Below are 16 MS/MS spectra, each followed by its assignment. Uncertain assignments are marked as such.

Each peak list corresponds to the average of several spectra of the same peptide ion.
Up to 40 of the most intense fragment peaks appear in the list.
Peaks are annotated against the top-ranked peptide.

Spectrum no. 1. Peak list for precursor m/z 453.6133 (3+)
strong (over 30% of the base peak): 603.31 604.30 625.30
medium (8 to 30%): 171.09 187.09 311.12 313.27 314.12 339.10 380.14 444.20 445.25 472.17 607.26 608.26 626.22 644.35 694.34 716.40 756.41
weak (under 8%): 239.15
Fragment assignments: y5 (603.31); b6-H2O (625.30); y5 isotope (604.30); y4-H2O (472.17); y6 (716.40); b7 (756.41); b6-H2O isotope (626.22); b6-H2O^2+ (313.27); b3-NH3 (339.10)
Hits: {"KVQSLSILEITK": 0.90}

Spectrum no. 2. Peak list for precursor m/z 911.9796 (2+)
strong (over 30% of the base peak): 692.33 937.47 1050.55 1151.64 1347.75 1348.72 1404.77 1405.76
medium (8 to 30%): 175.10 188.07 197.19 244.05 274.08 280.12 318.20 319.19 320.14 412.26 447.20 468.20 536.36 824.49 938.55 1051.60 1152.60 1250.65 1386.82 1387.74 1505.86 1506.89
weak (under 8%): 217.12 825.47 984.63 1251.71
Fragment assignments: y5-H2O (692.33); y12 (1404.77); y11 (1347.75); y7 (937.47); y12 isotope (1405.76); y8 (1050.55); y9 (1151.64); y11 isotope (1348.72); y9 isotope (1152.60); y13 (1505.86); y8 isotope (1051.60); y2 (274.08); y6 (824.49); y1 (175.10); y7 isotope (938.55); y13 isotope (1506.89); y10 (1250.65); b2-NH3 (188.07); b3 (318.20); y12-H2O (1386.82); y6 isotope (825.47); y10 isotope (1251.71)
Hits: {"GM[Oxidation]LTGPVTILNW[Oxidation]SFVR": 0.99}

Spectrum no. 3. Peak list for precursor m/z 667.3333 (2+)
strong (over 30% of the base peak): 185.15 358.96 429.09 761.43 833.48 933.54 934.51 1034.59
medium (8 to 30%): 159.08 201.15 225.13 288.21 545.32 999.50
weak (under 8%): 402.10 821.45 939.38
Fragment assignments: y8 (933.54); y9 (1034.59); y6 (761.43); y8 isotope (934.51); a2 (159.08); y4 (545.32); y2 (288.21)
Hits: {"GEITTASEEQIR": 0.90}

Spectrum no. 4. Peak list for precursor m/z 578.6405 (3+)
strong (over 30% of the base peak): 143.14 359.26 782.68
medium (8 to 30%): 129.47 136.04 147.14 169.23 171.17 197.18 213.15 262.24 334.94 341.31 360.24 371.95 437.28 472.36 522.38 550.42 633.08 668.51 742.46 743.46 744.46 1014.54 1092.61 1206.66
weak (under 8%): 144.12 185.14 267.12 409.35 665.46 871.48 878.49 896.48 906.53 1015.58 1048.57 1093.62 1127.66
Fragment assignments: y3 (359.26); a2 (143.14); y15^2+ (782.68); y10 (1014.54); y6 (668.51); y1 (147.14); y4 (472.36); y6^2+ (334.94); y3 isotope (360.24); b2 (171.17); y2 (262.24); y15^3+ (522.38); y12^2+ (633.08); b4 (341.31); y10 isotope (1015.58); b8-H2O^2+ (409.35); y11 (1127.66); b11-H2O (1048.57)
Hits: {"GLGLEHLN[Deamidated]GSSPVIPDK": 0.99}

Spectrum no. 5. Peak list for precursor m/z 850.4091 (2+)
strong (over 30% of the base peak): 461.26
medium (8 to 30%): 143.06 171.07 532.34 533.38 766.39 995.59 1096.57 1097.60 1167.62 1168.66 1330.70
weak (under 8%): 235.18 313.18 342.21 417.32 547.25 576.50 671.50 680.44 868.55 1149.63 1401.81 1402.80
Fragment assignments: y4 (461.26); y5 (532.34); y11 (1167.62); y10 (1096.57); a2 (143.06); y7 (766.39); b2 (171.07); y12 (1330.70); b11 (1168.66); b5 (533.38); y10 isotope (1097.60); y9 (995.59); y13 (1401.81); y13 isotope (1402.80); y11-H2O (1149.63); a6 (576.50); a4 (342.21)
Hits: {"GIQAYATQTSFAPGC[Carbamidomethyl]K": 0.99}

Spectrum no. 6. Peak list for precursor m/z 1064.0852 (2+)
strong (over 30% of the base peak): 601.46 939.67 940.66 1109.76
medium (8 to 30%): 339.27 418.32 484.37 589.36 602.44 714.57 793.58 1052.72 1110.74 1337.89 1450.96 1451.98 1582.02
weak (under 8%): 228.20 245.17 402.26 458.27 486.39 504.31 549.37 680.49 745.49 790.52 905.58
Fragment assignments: y8 (939.67); y10 (1109.76); y8 isotope (940.66); y5 (601.46); y12 (1337.89); b5 (418.32); y13 (1450.96); y10 isotope (1110.74); y4-H2O (484.37); y9 (1052.72); y6 (714.57); y13 isotope (1451.98); y14 (1582.02); y5 isotope (602.44); b9 (905.58); b8 (790.52)
Hits: {"GAFAAQMIDLGLPQIVQNLK": 0.99}

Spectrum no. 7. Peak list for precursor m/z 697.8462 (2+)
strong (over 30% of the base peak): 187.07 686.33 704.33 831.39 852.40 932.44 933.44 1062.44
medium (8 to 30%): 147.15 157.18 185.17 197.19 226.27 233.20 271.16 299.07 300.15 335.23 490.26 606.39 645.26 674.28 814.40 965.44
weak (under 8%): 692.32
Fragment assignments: y8 (932.44); y7 (831.39); y8 isotope (933.44); y6-NH3 (686.33); y5 (606.39); y1-H2O (157.18); y7-NH3 (814.40); y4-NH3 (490.26); b5-H2O (674.28); b5 (692.32)
Hits: {"FWETQPVGQFR": 0.90}

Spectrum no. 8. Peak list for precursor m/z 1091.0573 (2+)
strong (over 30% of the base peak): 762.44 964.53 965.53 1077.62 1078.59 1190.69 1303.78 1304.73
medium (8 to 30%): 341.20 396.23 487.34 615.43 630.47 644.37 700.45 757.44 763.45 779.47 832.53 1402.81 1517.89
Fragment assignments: y8 (964.53); y10 (1190.69); y9 (1077.62); y11 (1303.78); y6 (762.44); y9 isotope (1078.59); y8 isotope (965.53); y13 (1517.89); y6 isotope (763.45); y3-H2O (341.20); b7 (779.47); y4 (487.34); y5 (615.43); y12 (1402.81)
Hits: {"FTVSTQDVLLLSDFQQPDK": 0.99}

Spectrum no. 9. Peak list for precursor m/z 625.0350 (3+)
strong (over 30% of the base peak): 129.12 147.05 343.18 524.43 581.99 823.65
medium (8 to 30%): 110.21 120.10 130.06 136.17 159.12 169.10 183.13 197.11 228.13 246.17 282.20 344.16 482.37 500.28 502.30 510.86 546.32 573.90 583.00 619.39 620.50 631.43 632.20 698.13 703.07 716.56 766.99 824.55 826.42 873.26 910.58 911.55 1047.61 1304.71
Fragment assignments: y1-H2O (129.12); y3 (343.18); b12^2+ (581.99); y17^2+ (823.65); y11^2+ (524.43); y1 (147.05); y10 (910.58); b10^2+ (510.86); b15^2+ (716.56); y18^2+ (873.26); b9^2+ (482.37); y16^2+ (766.99); b11^2+ (546.32); b13^2+ (631.43); H immonium (110.21); b8 (826.42); prec-H2O^3+ (619.39); y11 (1047.61); y12^2+ (573.90); b2 (228.13); y10 isotope (911.55); y2 (246.17)
Hits: {"KVLEDAAVHGAAVLGVPVK": 0.99}

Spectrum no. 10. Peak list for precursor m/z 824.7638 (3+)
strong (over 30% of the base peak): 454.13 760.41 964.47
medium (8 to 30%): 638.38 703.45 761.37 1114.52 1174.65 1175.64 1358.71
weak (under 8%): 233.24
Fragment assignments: y10 (964.47); b5-H2O (454.13); y8 (760.41); y12 (1174.65); y14 (1358.71); y12 isotope (1175.64); y7 (703.45); y8 isotope (761.37); b11 (1114.52)
Hits: {"GFVAPQ[Deamidated]LDPSTPSPIFGGSTGGLLR": 0.60, "another sequence or form": 0.40}

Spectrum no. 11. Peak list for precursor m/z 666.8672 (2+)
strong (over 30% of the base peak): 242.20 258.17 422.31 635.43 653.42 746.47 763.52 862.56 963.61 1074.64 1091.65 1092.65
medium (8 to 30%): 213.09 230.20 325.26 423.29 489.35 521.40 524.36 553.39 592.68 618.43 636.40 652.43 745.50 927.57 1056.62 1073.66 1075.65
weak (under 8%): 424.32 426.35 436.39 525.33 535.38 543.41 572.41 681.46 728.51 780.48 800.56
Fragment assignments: b2 (242.20); y9 (1091.65); y8 (963.61); y3 (422.31); y9-NH3 (1074.64); y6 (763.52); y5 (635.43); y7 (862.56); y6-NH3 (746.47); y9 isotope (1092.65); y2-NH3 (258.17); y4 (521.40); y9-H2O (1073.66); y9-NH3 isotope (1075.65); y6-H2O (745.50); y5 isotope (636.40); y3 isotope (423.29); y5-NH3 (618.43); b5-NH3 (553.39); b6-NH3 (681.46)
Hits: {"IQQTVQNVFQK": 0.99}

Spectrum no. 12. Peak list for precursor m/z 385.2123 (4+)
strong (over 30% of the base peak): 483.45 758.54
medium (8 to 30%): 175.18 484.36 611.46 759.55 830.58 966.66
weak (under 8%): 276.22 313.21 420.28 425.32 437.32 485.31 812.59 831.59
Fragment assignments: y4 (483.45); y6 (758.54); y4 isotope (484.36); y5 (611.46); y6 isotope (759.55); y8 (966.66); y1 (175.18); y7-NH3 (812.59)
Hits: {"FPDVIHAFKPNPR": 0.90}

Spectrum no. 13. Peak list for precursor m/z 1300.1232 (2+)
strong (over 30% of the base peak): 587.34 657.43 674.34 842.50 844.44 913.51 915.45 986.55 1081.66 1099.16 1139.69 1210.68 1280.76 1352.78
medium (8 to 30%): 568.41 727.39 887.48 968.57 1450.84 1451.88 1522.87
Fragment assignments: y10 (842.50); y16 (1280.76); y13 (1081.66); y7 (657.43); y11 (913.51); y18 isotope (1451.88); y18 (1450.84); y6-H2O (568.41)
Hits: {"FASVPC[Carbamidomethyl]GGGGGMAVAAAGPAAGGAAPAAEAK": 0.60, "another sequence or form": 0.40}

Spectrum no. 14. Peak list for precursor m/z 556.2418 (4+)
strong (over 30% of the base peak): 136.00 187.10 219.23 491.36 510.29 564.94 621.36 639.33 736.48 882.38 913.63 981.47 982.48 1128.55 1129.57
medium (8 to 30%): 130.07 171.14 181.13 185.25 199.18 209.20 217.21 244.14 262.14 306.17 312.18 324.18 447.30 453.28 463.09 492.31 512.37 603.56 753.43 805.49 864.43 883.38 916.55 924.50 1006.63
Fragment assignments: y9 (981.47); b9 (882.38); y10^2+ (564.94); y10 (1128.55); y6 (736.48); b5 (510.29); Y immonium (136.00); y9 isotope (982.48); y5 (621.36); y10 isotope (1129.57); b6 (639.33); b9 isotope (883.38); b8 (753.43); y8 (924.50); b9-H2O (864.43); a2 (181.13); b4 (453.28); b2 (209.20); y1-NH3 (130.07); b3 (324.18); y8^2+ (463.09); y3 (447.30); b3-H2O (306.17)
Hits: {"HADEGEGGEIVFGGMDSSHYK": 0.99}

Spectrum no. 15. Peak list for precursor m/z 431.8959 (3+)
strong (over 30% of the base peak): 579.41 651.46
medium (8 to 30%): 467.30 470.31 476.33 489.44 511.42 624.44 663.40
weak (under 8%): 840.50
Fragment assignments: b10^2+ (489.44); y5 (511.42); b9 (840.50)
Hits: {"HITGGIM[Oxidation]GGHAVK": 0.90}

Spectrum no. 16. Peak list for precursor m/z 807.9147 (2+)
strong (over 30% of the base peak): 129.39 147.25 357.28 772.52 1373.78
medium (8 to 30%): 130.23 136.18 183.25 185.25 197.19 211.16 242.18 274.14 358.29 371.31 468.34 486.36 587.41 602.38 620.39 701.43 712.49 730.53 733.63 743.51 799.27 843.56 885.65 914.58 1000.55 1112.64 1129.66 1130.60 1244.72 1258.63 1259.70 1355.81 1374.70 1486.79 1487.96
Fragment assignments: y3 (357.28); y12 (1373.78); y7 (772.52); y1 (147.25); y13 (1486.79); prec-H2O^2+ (799.27); b4 or y4 (486.36); y10 or b10 (1129.66); y6 (701.43); y11 (1244.72); b11 (1258.63); y9 (1000.55); b6 (730.53); y8 (885.65); y12 isotope (1374.70); y5 (587.41); b8 (914.58); b4-H2O or y4-H2O (468.34); b3 (371.31); b7 (843.56); y3 isotope (358.29); b10-NH3 or y10-NH3 (1112.64); y13 isotope (1487.96); b2 (242.18); b6-H2O (712.49); b12 (1355.81); b11 isotope (1259.70)
Hits: {"KLEDEDIANTEPIK": 0.99}

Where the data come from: Species of origin: Zea mays. Ions fragmented via HCD. Fragment masses are of low resolution, good to about 0.5 m/z.